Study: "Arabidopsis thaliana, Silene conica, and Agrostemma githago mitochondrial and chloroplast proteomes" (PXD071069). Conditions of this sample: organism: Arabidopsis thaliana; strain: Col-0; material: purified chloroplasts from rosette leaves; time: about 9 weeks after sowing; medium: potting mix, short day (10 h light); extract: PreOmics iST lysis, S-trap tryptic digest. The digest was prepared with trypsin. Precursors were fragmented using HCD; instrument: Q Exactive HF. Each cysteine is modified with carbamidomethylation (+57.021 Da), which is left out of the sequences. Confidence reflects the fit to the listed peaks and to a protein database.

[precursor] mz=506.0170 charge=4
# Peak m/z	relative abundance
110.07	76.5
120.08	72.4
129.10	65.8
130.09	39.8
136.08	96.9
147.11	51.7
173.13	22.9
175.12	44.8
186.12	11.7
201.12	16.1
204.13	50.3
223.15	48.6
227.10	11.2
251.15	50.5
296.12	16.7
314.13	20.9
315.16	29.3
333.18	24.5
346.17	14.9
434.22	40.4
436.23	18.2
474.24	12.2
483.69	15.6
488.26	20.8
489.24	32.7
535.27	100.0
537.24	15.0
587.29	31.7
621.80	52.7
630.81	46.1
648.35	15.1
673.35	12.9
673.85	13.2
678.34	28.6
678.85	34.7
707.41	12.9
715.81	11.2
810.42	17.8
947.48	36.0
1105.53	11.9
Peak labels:
* 147.11 = y1+ +K
* 204.13 = y2+ +G
* 333.18 = y3+ +E
* 434.22 = y4+ +T
* 535.27 = y5+ +T
* 648.35 = y6+ +I
* 251.15 = b2+ +HI
* 436.23 = b4+ +QG
* 810.42 = b7+ +VQF
* 947.48 = b8+ +H
* 474.24 = b8++
* 587.29 = b10++ +PE
* 630.81 = b11++ +S
* 129.10 = y1-H2O+
* 130.09 = y1-NH3+
* 186.12 = y2-H2O+
* 315.16 = y3-H2O+
* 621.80 = b11-H2O++
* 678.34 = b12-H2O++
* 223.15 = a2+
* 173.13 = int. SI-CO
* 201.12 = int. SI
* 227.10 = int. PE
* 296.12 = int. PES-H2O
* 314.13 = int. PES
* 110.07 = imm. H
* 120.08 = imm. F
* 678.85 = b12-H2O++ isotope
Interpretation: HIQGVQFHPESIITTEGK [confident]
Chemical formula: C90H141N25O28 | Calculated monoisotopic mass: 2020.0378 Da | Error: +0.5 ppm | Matched intensity: 77% | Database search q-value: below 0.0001 | Order not fixed by the main ion series: H1-I2, Q3-G4, V5-F7, P9-E10